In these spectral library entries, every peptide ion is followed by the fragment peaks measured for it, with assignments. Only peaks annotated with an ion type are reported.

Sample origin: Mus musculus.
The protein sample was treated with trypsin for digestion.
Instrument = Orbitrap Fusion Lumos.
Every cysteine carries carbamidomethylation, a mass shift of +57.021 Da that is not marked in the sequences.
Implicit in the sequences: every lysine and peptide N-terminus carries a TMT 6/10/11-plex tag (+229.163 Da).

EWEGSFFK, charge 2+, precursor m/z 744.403
mz 120.081 intens 9.3 Imm-F
mz 159.092 intens 7.9 Imm-W
mz 230.171 intens 100.0 tag ion
mz 316.130 intens 3.0 internal WE
mz 331.219 intens 29.9 a1+
mz 359.214 intens 54.1 b1+
mz 373.152 intens 1.6 internal WEG
mz 376.277 intens 33.3 y1+
mz 517.299 intens 10.5 a2+
mz 523.346 intens 19.9 y2+
mz 545.294 intens 14.9 b2+
mz 646.342 intens 10.6 a3+
mz 670.415 intens 10.7 y3+
mz 674.337 intens 20.7 b3+
mz 731.358 intens 11.9 b4+
mz 735.397 intens 1.9 p-H2O++
mz 757.446 intens 6.4 y4+
mz 790.395 intens 10.4 a5+
mz 800.380 intens 5.2 b5-H2O+
mz 814.468 intens 22.4 y5+
mz 818.391 intens 19.1 b5+
mz 925.500 intens 2.9 y6-H2O+
mz 937.464 intens 9.7 a6+
mz 943.511 intens 10.1 y6+
mz 947.449 intens 3.7 b6-H2O+
mz 965.459 intens 9.8 b6+
mz 1084.532 intens 3.8 a7+
mz 1112.529 intens 4.7 b7+
mz 1129.589 intens 10.8 y7+
Posterior probability: 99%

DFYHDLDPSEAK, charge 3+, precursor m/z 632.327
mz 136.076 intens 8.5 Imm-Y
mz 157.097 intens 5.1 internal PS-CO
mz 167.082 intens 3.4 internal PS-H2O
mz 185.092 intens 6.6 internal PS
mz 201.124 intens 4.8 internal DL-CO
mz 225.099 intens 2.6 internal HD-CO
mz 229.119 intens 2.5 internal DL
mz 230.171 intens 31.8 tag ion
mz 253.094 intens 15.6 internal HD
mz 345.198 intens 21.5 b1+
mz 376.276 intens 33.1 y1+
mz 380.724 intens 2.7 y5++
mz 396.698 intens 21.3 b4++
mz 447.313 intens 30.7 y2+
mz 454.212 intens 75.9 b5++
mz 464.271 intens 13.3 a2+
mz 481.205 intens 6.2 internal HDLD
mz 492.266 intens 47.2 b2+
mz 510.754 intens 2.2 b6++
mz 558.346 intens 5.3 y3-H2O+
mz 568.267 intens 14.8 b7++
mz 576.356 intens 17.1 y3+
mz 627.335 intens 29.9 a3+
mz 645.378 intens 3.7 y4-H2O+
mz 655.330 intens 100.0 b3+
mz 663.388 intens 32.9 y4+
mz 742.431 intens 3.5 y5-H2O+
mz 760.441 intens 54.8 y5+
mz 764.394 intens 4.5 a4+
mz 792.389 intens 5.0 b4+
mz 875.468 intens 6.4 y6+
mz 907.416 intens 14.1 b5+
mz 1135.526 intens 5.9 b7+
Posterior probability: 99%

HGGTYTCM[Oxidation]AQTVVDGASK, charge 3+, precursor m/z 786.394
mz 133.043 intens 23.8 Imm-C(cam)
mz 136.076 intens 15.9 Imm-Y
mz 230.170 intens 70.8 tag ion
mz 291.664 intens 7.0 b4++
mz 308.073 intens 7.6 internal CM[Oxidation]
mz 367.229 intens 19.5 b1+
mz 373.195 intens 13.8 b5++
mz 376.276 intens 30.2 y1+
mz 414.714 intens 45.4 b6-H2O++
mz 423.719 intens 11.5 b6++
mz 463.308 intens 52.6 y2+
mz 481.272 intens 12.9 b3+
mz 494.729 intens 19.4 b7-H2O++
mz 503.735 intens 24.2 b7++
mz 534.346 intens 14.3 y3+
mz 564.310 intens 11.3 b4-H2O+
mz 577.253 intens 15.1 b8++
mz 582.320 intens 35.8 b4+
mz 591.367 intens 100.0 y4+
mz 612.770 intens 9.9 b9++
mz 688.382 intens 13.0 y5-H2O+
mz 706.394 intens 70.2 y5+
mz 717.389 intens 18.9 a5+
mz 745.383 intens 40.9 b5+
mz 805.462 intens 62.4 y6+
mz 828.421 intens 29.3 b6-H2O+
mz 846.431 intens 27.1 b6+
mz 904.531 intens 22.4 y7+
mz 978.467 intens 14.4 a7+
mz 1005.579 intens 18.6 y8+
mz 1006.461 intens 24.7 b7+
mz 1089.498 intens 15.4 b8-CH4SO+
mz 1153.495 intens 6.9 b8+
mz 1160.535 intens 10.3 b9-CH4SO+
mz 1196.534 intens 6.8 a9+
mz 1224.531 intens 9.3 b9+
Posterior probability: 99%

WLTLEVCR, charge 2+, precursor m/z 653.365
mz 133.043 intens 7.8 Imm-C(cam)
mz 158.093 intens 8.9 y1-NH3+
mz 159.092 intens 3.8 Imm-W
mz 175.119 intens 25.5 y1+
mz 230.171 intens 100.0 tag ion
mz 318.124 intens 15.2 y2-NH3+
mz 335.151 intens 4.2 y2+
mz 344.183 intens 4.0 internal TLE
mz 388.256 intens 7.3 a1+
mz 416.251 intens 16.5 b1+
mz 417.193 intens 3.9 y3-NH3+
mz 434.219 intens 12.9 y3+
mz 529.335 intens 9.1 b2+
mz 563.263 intens 2.9 y4+
mz 612.372 intens 5.1 b3-H2O+
mz 630.383 intens 15.6 b3+
mz 676.347 intens 3.8 y5+
mz 725.458 intens 3.4 b4-H2O+
mz 743.468 intens 11.1 b4+
mz 777.395 intens 8.1 y6+
mz 844.515 intens 4.0 a5+
mz 872.511 intens 19.5 b5+
mz 890.479 intens 12.3 y7+
mz 971.580 intens 3.2 b6+
Posterior probability: 99%

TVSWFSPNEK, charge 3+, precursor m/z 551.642
mz 120.081 intens 97.3 Imm-F
mz 157.098 intens 6.8 internal SP-CO
mz 159.092 intens 29.3 Imm-W
mz 167.082 intens 8.8 internal SP-H2O
mz 184.109 intens 5.6 internal PN-CO
mz 185.093 intens 3.7 internal SP
mz 212.103 intens 15.2 internal PN
mz 230.171 intens 55.5 tag ion
mz 303.224 intens 5.4 a1+
mz 331.219 intens 30.9 b1+
mz 350.198 intens 15.1 y4-NH3++
mz 358.712 intens 18.5 y4++
mz 376.277 intens 57.3 y1+
mz 402.292 intens 9.4 a2+
mz 412.277 intens 3.3 b2-H2O+
mz 430.287 intens 38.8 b2+
mz 487.309 intens 11.4 y2-H2O+
mz 489.325 intens 9.0 a3+
mz 499.309 intens 24.8 b3-H2O+
mz 505.320 intens 43.0 y2+
mz 517.320 intens 100.0 b3+
mz 602.336 intens 27.1 y3-NH3+
mz 619.363 intens 73.9 y3+
mz 675.404 intens 44.7 a4+
mz 685.388 intens 26.7 b4-H2O+
mz 699.390 intens 4.6 y4-NH3+
mz 703.399 intens 62.9 b4+
mz 716.416 intens 48.7 y4+
mz 803.447 intens 11.5 y5+
mz 822.472 intens 12.7 a5+
mz 850.467 intens 22.3 b5+
mz 909.505 intens 5.4 a6+
mz 919.489 intens 5.8 b6-H2O+
mz 937.499 intens 8.9 b6+
Posterior probability: 99%

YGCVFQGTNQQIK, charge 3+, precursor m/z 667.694
mz 120.081 intens 69.3 Imm-F
mz 136.076 intens 5.7 Imm-Y
mz 230.171 intens 53.8 tag ion
mz 243.109 intens 6.1 internal NQ
mz 276.135 intens 8.4 internal FQ
mz 365.239 intens 6.3 a1+
mz 376.277 intens 100.0 y1+
mz 393.234 intens 13.4 b1+
mz 450.256 intens 12.0 b2+
mz 489.361 intens 61.0 y2+
mz 582.292 intens 30.9 a3+
mz 599.409 intens 5.2 y3-H2O+
mz 600.393 intens 12.7 y3-NH3+
mz 610.287 intens 98.1 b3+
mz 617.419 intens 28.2 y3+
mz 681.360 intens 45.1 a4+
mz 709.355 intens 92.9 b4+
mz 728.452 intens 13.5 y4-NH3+
mz 745.479 intens 9.1 y4+
mz 828.429 intens 21.9 a5+
mz 842.495 intens 3.4 y5-NH3+
mz 856.424 intens 43.9 b5+
mz 859.521 intens 6.5 y5+
mz 956.486 intens 7.7 a6+
mz 984.482 intens 22.8 b6+
mz 1000.563 intens 3.7 y7-NH3+
mz 1017.591 intens 4.4 y7+
mz 1041.502 intens 7.7 b7+
mz 1114.554 intens 3.8 a8+
mz 1142.552 intens 4.3 b8+
Posterior probability: 99%